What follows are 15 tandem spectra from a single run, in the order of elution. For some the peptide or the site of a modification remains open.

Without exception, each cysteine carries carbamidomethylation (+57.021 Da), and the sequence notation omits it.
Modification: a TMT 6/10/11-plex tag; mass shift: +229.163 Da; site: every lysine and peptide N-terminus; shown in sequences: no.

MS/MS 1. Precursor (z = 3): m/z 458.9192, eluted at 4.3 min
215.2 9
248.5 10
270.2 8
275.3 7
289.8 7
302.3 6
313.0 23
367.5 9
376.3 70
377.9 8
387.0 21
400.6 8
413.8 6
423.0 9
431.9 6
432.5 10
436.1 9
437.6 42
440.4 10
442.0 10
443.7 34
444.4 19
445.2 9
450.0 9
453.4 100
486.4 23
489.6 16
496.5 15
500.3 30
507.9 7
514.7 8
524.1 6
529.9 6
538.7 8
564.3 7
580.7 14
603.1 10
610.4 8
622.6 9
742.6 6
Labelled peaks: y(1) +K 376.3; y(2) +I 489.6; y(3)^2 +N 302.3; y(5)^2 +EM(+15.99) 440.4; b(2) +HE 496.5; b(4)^2 +EM(+15.99) 387.0; b(5)^2 +N 443.7; b(6)^2 +I 500.3; b(4)-H2O^2 377.9
Interpretation: HEEM(+15.99)NIK
Match probability: 0.98
Protein match: UDP-glucose:glycoprotein glucosyltransferase 2 (UGGT2, Q9NYU1)
Measured neutral mass: 1373.736 Da

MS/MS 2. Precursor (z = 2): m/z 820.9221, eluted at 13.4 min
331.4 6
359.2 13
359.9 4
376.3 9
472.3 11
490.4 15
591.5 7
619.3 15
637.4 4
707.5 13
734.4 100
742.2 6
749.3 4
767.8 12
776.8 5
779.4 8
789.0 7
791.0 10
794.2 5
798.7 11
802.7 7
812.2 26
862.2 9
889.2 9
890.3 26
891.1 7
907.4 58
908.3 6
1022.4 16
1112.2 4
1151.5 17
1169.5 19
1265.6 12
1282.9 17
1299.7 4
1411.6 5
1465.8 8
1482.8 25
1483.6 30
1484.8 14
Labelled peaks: y(1) +K 376.3; y(2) +N 490.4; y(4) +CE 779.4; y(5) +Q 907.4; y(6) +D 1022.4; y(7) +F 1169.5; b(1) +E 359.2; b(2) +L 472.3; b(4) +FD 734.4; b(7) +QCE 1151.5; b(8) +N 1265.6; a(1) 331.4; a(3) 591.5; y(3) or b(3) 619.3; precursor-H2O^2 812.2; y(5) M+1 908.3
Interpretation: ELFDQCENK
Match probability: 0.99
Protein match: ADP-ribosylation factor-binding protein GGA3 (GGA3, Q9NZ52)
Measured neutral mass: 1639.830 Da

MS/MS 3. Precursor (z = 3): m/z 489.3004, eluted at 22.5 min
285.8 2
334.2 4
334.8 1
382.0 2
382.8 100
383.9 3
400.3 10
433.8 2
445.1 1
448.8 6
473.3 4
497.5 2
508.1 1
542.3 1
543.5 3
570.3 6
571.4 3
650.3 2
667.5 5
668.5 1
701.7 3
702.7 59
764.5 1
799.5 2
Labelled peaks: y(2) +PK 473.3; y(3) +P 570.3; y(4) +P 667.5; y(4)^2 334.2; y(5) +P 764.5; y(5)^2 382.8; b(5) 799.5; b(5)^2 400.3; a(3) 543.5; y(4) M+1 668.5
Interpretation: VEIMPPPPK
Match probability: 0.90
Measured neutral mass: 1464.879 Da

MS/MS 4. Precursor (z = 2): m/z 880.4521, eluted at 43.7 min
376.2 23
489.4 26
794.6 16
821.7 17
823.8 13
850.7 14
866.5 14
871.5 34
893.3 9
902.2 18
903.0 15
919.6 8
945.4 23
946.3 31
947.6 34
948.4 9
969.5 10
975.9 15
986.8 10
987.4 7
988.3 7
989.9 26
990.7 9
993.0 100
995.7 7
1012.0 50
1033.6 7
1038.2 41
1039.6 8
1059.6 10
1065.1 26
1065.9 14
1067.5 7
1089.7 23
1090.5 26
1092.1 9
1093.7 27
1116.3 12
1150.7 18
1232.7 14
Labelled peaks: y(4) 489.4; y(8) 993.0; b(7) 1012.0; y(8)-NH3 975.9; precursor-H2O^2 871.5
Interpretation: SEGQHENFLNISR
Match probability: 0.50
Measured neutral mass: 1758.890 Da

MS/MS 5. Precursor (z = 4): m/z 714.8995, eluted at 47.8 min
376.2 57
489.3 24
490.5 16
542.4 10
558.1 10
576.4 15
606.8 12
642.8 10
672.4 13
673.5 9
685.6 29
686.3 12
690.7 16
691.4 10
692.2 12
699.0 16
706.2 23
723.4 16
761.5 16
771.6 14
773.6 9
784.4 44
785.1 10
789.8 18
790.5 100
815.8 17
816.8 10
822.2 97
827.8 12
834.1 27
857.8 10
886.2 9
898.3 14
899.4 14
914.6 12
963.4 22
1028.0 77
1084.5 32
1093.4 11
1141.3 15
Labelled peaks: y(1) +K 376.2; y(2) +L 489.3; y(3) +S 576.4; y(4) +N 690.7; y(11)^2 773.6; y(19)^3 790.5; b(5) 771.6; b(11)^2 692.2; b(13)^2 +QR 834.1; b(15)^2 +EE 963.4; b(16)^2 +E 1028.0; b(17)^2 +L 1084.5; b(18)^2 +N 1141.3; y(4)-H2O or a(4) 672.4
Interpretation: EEVLALQAEVAQREEELNSLK
Match probability: 0.99
Protein match: Adenylyltransferase and sulfurtransferase MOCS3 (MOCS3, O95396)
Measured neutral mass: 2855.569 Da

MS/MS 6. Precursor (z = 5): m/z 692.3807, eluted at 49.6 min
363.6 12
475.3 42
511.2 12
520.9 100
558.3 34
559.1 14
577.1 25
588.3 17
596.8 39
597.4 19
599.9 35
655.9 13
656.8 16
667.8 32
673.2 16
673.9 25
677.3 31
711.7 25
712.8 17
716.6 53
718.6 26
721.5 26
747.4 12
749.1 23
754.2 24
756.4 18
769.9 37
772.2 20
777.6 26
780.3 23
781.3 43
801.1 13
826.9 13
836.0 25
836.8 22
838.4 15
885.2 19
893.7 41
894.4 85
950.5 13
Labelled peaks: y(2) +VK 475.3; y(3) +L 588.3; y(9)^2 599.9; y(13)^2 836.0; y(14)^2 +D 893.7; y(15)^2 +I 950.5; b(8)^2 577.1; b(14)^2 894.4; b(17)^3 +TEE 716.6
Interpretation: LAVIEFHLGVNHIDTEELSAGEEHLVK
Match probability: 0.90
Protein match: KIF-binding protein (KIFBP, Q96EK5)
Measured neutral mass: 3456.867 Da

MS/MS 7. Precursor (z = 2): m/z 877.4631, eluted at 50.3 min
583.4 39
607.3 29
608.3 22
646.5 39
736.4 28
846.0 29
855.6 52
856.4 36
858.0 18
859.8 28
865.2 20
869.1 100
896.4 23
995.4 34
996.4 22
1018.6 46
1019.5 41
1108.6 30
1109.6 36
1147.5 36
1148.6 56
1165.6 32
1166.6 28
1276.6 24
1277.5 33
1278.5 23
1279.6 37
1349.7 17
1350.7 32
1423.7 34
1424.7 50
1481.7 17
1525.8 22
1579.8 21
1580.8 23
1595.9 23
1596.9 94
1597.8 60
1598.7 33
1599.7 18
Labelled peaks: y(6) 646.5; y(9) +CVL 1018.6; y(10) +E 1147.5; y(11) +E 1276.6; y(12) +F 1423.7; b(3) +TFE 607.3; b(4) +E 736.4; b(5) +C 896.4; b(6) +V 995.4; b(7) +L 1108.6; b(8) +G 1165.6; b(10) +LA 1349.7; b(12) +MV 1579.8; b(6) M+1 996.4; b(8) M+1 1166.6; b(12) M+1 1580.8
Interpretation: TFEECVLGLAMVR
Match probability: 0.99
Protein match: Pre-mRNA-processing factor 39 (PRPF39, Q86UA1)
Measured neutral mass: 1752.912 Da

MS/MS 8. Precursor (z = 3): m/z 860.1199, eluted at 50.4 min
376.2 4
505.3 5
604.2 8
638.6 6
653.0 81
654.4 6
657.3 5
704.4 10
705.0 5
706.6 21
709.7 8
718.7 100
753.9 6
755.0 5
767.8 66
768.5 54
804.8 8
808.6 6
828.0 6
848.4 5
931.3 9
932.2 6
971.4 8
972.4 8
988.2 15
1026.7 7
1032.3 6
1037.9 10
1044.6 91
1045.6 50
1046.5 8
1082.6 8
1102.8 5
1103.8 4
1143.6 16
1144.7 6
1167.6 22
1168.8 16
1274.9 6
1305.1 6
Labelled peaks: y(1) +K 376.2; y(2) +E 505.3; y(3) +V 604.2; y(7) 1044.6; y(8) +V 1143.6; y(9) +M 1274.9; y(10)^2 +H 706.6; y(12)^2 +PV 804.8; b(6) 971.4; b(8) +PV 1167.6; b(9)^2 +H 653.0; b(10)^2 +M 718.7; b(11)^2 +V 767.8; b(14)^2 +PTE 931.3; b(15)^2 +L 988.2; b(16)^2 +V 1037.9; y(7)-H2O 1026.7; y(7) M+1 1045.6; y(8) M+1 1144.7; b(8) M+1 1168.8
Interpretation: ADYFNMPVHMVPTELVEK
Match probability: 0.99
Protein match: Lysine-specific demethylase 5C (KDM5C, P41229)
Measured neutral mass: 2577.338 Da

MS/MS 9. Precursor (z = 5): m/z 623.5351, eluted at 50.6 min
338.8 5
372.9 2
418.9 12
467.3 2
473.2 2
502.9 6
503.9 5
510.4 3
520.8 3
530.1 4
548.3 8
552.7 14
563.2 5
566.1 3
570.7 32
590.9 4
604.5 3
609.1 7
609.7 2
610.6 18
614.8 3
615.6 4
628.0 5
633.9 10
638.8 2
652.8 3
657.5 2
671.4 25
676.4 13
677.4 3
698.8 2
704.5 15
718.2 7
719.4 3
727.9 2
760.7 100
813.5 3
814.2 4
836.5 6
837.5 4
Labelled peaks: y(2) +PK 473.2; y(14)^3 671.4; b(3) +FSV 563.2; b(4) +I 676.4; b(5) +C 836.5; b(5)^2 418.9; b(4) M+1 677.4; b(5) M+1 837.5
Interpretation: FSVICPAVLQQLNFHPCEDRPK
Match probability: 0.99
Protein match: Metal cation symporter ZIP8 (SLC39A8, Q9C0K1)
Measured neutral mass: 3112.639 Da

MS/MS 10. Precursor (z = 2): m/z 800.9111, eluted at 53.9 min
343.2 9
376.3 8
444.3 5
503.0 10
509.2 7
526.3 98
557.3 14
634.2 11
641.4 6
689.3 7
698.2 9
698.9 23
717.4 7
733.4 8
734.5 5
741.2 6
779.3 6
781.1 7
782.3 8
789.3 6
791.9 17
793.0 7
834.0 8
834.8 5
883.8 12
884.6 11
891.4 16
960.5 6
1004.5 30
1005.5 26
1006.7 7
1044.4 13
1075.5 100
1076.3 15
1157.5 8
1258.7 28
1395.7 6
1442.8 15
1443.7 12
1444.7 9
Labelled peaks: y(4) 526.3; y(5) +D 641.4; y(8) +CGW 1044.4; y(9) +I 1157.5; y(10) +T 1258.7; b(1) +L 343.2; b(2) +T 444.3; b(3) +I 557.3; b(4) +C 717.4; b(6) +GW 960.5; b(7) +D 1075.5; y(4)-NH3 509.2; a(4) 689.3; precursor-H2O^2 791.9
Interpretation: LTICGWDFGFR
Match probability: 0.99
Protein match: Hepatocyte growth factor receptor (MET, P08581)
Measured neutral mass: 1599.808 Da

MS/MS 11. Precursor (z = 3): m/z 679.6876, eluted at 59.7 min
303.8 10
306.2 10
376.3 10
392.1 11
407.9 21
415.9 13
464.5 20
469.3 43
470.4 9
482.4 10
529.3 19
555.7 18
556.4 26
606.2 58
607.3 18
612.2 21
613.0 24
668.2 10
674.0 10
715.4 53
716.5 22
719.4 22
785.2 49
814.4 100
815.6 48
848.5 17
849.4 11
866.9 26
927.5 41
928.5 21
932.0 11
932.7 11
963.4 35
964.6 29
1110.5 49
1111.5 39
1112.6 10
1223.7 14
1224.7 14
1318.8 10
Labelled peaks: y(2) +MR 306.2; y(3) +Y 469.3; y(4) +H 606.2; y(4)^2 303.8; y(5) +I 719.4; y(6) +E 848.5; y(7) +D 963.4; y(7)^2 482.4; y(8) +F 1110.5; y(8)^2 555.7; y(9) +I 1223.7; y(9)^2 612.2; b(3) +EVA 529.3; b(4) +W 715.4; b(5) +V 814.4; b(6) +I 927.5; b(6)^2 464.5; b(9) +FDE 1318.8; b(11)^2 +IH 785.2; b(12)^2 +Y 866.9; b(13)^2 +M 932.0; precursor-H2O^3 674.0; y(3) M+1 470.4; y(4) M+1 607.3; b(5) M+1 815.6; y(6) M+1 849.4; b(6) M+1 928.5; y(8) M+1 1111.5; y(9) M+1 1224.7
Interpretation: EVAWVIFDEIHYMR
Match probability: 0.99
Protein match: Exosome RNA helicase MTR4 (MTREX, P42285)
Measured neutral mass: 2036.041 Da

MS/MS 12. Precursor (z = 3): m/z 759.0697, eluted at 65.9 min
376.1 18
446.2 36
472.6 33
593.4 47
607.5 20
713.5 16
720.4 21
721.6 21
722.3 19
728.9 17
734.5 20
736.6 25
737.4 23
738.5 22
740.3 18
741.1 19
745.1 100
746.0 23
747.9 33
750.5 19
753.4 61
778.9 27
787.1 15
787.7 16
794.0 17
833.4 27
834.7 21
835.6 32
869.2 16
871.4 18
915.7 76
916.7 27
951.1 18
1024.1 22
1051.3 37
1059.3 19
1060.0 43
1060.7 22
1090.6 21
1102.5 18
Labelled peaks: y(3) +SNR 376.1; y(5) +CA 607.5; y(6) +L 720.4; y(7) +L 833.4; y(9) +QE 1090.6; y(12)^2 +RLE 745.1; y(15)^2 +IID 915.7; b(2) +TD 446.2; b(6)^2 472.6; b(8)^2 +LE 593.4; b(11)^2 +QEL 778.9; b(16)^2 1051.3; precursor-H2O^3 753.4
Interpretation: TDIIDRLEQELLCASNR
Match probability: 0.99
Protein match: A-kinase anchor protein 9 (AKAP9, Q99996)
Measured neutral mass: 2274.187 Da

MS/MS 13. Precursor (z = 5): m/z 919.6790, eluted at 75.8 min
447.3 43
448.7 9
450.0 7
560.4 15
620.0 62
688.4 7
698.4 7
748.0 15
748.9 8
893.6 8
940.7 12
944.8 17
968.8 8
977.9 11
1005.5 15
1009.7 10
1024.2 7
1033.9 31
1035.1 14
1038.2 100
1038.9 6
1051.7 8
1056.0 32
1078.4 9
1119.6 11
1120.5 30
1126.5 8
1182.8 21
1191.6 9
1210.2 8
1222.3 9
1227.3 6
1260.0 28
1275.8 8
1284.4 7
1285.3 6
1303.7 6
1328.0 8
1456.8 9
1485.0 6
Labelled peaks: y(2) +AK 447.3; y(3) +L 560.4; y(4) +Q 688.4; y(25)^3 1005.5; y(29)^3 1119.6; b(4) 698.4; b(7) +QAA 968.8; b(10)^2 +GNV 620.0; b(13)^2 +GQA 748.0
Interpretation: QNLLQAAGNVGQASGELLQQIGESDTDPHFQDALMQLAK
Match probability: 0.60
Measured neutral mass: 4593.359 Da

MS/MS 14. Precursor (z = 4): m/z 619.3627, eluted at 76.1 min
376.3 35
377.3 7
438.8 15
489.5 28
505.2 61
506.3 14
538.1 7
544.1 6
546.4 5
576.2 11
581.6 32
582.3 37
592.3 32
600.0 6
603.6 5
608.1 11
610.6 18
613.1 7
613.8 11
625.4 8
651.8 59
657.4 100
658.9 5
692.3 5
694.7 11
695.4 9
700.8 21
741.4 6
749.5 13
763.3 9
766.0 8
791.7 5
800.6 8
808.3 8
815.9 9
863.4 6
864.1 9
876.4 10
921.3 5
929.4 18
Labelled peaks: y(1) +K 376.3; y(2) +E 505.2; y(9)^2 613.8; y(11)^2 +AS 692.3; y(12)^2 +N 749.5; b(5) 763.3; b(6) +L 876.4; b(6)^2 438.8; b(9)^2 +TNA 581.6; b(10)^2 +S 625.4; b(13)^2 +PLA 766.0; b(14)^2 +V 815.9; b(16)^2 +NL 929.4; b(15)-H2O^2 863.4; y(1) M+1 377.3; y(2) M+1 506.3
Interpretation: DFASILTNASPLAVNLLEK
Match probability: 0.90
Protein match: Mitogen-activated protein kinase 12 (MAPK12, P53778)
Measured neutral mass: 2473.422 Da

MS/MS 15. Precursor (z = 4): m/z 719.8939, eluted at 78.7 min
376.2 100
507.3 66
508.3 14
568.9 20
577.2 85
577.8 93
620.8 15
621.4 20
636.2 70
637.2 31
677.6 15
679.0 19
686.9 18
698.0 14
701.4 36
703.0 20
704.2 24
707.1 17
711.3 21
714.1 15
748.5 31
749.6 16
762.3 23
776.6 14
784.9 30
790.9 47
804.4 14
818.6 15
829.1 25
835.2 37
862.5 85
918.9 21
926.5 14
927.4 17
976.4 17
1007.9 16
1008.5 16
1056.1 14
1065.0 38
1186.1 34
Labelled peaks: y(1) +K 376.2; y(2) +M 507.3; y(3) +E 636.2; y(5) +LL 862.5; y(14)^2 918.9; y(15)^2 +N 976.4; b(5) 701.4; b(7) +PQ 926.5; b(10)^2 +NLS 620.8; b(17)^2 1008.5; b(18)^2 +L 1065.0; b(13)-H2O^2 776.6; y(2) M+1 508.3; y(3) M+1 637.2
Interpretation: VLSGDPQNLSDVDAFNLLLEMK
Match probability: 0.90
Protein match: TraB domain-containing protein (TRABD, Q9H4I3)
Measured neutral mass: 2875.546 Da

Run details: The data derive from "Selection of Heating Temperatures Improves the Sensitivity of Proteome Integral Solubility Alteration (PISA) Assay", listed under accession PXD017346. organism=Homo sapiens. The peptides come from proteins digested with trypsin. Fragmentation was carried out by CID, with Orbitrap Fusion as the instrument. Expect fragment mass errors of up to 0.5 m/z.